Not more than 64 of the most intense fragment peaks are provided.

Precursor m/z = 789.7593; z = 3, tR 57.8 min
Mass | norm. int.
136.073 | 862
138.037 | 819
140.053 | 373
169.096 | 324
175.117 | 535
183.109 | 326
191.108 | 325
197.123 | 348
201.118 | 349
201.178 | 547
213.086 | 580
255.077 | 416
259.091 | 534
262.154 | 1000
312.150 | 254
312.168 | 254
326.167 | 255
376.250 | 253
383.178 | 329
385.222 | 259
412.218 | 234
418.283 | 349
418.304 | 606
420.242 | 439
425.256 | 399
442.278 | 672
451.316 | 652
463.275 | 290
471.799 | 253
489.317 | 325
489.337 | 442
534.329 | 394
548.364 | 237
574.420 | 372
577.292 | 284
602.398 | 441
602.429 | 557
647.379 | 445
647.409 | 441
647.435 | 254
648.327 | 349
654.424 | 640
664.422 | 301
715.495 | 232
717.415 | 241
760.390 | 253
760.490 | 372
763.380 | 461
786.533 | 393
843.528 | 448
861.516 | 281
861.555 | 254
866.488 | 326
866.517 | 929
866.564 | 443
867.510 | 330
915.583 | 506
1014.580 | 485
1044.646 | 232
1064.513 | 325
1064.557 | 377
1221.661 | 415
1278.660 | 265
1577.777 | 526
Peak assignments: 175.12 -> y1 +R; 262.15 -> y2 +S; 577.29 -> y5 +SLN[Deamidated]; 648.33 -> y6 +A; 1064.51 -> y10; 1278.66 -> y12 +TL; 376.25 -> b1 +[iTRAQ8plex]-A; 463.28 -> b2 +S; 534.33 -> b3 +A; 647.41 -> b4 +L; 760.49 -> b5 +L; 843.53 -> b6-H2O
Call: [iTRAQ8plex]-ASALLTVQ[Deamidated]TLSSELASLN[Deamidated]SR (prob. 50%) or [iTRAQ8plex]-ASALLTVQTLSSELASLN[Deamidated]SR isolated at M+1 (prob. 45%)
Deamidation and a 13C precursor both add about 1 Da.
Measured neutral mass: 2366.256 Da

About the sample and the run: The specimen is from Arachis hypogaea. Sample details: run type: fraction series; material: shell; extract: high-pH reversed-phase peptide fraction; itraq channels: mixed treatment conditions. The proteins underwent trypsin digestion. Instrument | TripleTOF 5600.